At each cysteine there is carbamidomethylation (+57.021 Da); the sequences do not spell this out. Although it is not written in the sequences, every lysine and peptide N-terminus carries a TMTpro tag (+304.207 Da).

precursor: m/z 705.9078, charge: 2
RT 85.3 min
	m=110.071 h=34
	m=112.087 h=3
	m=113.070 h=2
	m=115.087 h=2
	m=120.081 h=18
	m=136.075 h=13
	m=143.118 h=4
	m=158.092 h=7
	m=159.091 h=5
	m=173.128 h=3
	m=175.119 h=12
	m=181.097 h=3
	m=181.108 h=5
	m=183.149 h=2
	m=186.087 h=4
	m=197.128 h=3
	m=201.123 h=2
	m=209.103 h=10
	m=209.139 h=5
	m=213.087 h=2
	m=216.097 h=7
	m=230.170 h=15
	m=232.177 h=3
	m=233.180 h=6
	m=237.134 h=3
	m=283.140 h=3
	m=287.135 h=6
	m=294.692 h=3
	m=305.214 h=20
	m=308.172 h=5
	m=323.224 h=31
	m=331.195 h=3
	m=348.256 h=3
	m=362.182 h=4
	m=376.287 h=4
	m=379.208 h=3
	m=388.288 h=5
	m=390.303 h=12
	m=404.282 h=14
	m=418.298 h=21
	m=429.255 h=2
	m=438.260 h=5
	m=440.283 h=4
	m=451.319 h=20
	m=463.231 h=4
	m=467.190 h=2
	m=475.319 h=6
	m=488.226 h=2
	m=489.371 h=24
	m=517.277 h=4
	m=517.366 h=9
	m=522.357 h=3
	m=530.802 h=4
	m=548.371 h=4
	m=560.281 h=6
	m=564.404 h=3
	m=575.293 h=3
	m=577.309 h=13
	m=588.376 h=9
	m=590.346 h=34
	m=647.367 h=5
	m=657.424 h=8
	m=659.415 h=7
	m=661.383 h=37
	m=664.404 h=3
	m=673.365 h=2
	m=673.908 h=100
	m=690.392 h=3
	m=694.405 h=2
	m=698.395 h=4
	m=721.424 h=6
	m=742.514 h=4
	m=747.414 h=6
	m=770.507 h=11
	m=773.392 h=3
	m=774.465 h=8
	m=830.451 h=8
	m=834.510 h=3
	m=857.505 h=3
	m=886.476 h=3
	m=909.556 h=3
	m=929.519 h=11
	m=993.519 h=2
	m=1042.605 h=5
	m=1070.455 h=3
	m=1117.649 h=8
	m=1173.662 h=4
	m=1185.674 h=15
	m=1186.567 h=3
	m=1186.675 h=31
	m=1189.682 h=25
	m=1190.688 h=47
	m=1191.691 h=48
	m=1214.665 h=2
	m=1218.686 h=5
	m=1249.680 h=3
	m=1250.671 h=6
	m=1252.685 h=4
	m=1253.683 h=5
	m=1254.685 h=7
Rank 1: LVM[Oxidation]GIPTFGR, 99%
Calculated monoisotopic mass: 1409.8025 Da
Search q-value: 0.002
Protein: Chitinase-3-like protein 1 (CHI3L1, P36222)
Protein positions: 254-263
Order taken from the database: P6-T7, F8-G9
Annotation: R-NH3 immonium = 112.087 | F immonium = 120.081 | y1-NH3 = 158.092 | y1 = 175.119 | whole tag = 305.214 | y3-NH3 = 362.182 | y3 = 379.208 | a1 = 390.303 | b1 = 418.298 | y4-NH3 = 463.231 | a2 = 489.371 | b2 = 517.366 | y5-NH3 = 560.281 | y5 = 577.309 | b4-CH4SO = 657.424 | b3 = 664.404 | y6-NH3 = 673.365 | precursor-CH4SO 2+ = 673.908 | y6 = 690.392 | b4 = 721.424 | y7 = 747.414 | b5-CH4SO = 770.507 | y8-CH4SO = 830.451 | b5 = 834.510 | y9-CH4SO = 929.519 | y9 = 993.519 | b9-H2O = 1218.686

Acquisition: Sample organism: Homo sapiens. The protein sample was treated with trypsin for digestion. The instrument was Orbitrap Exploris 480, and the fragmentation method was HCD.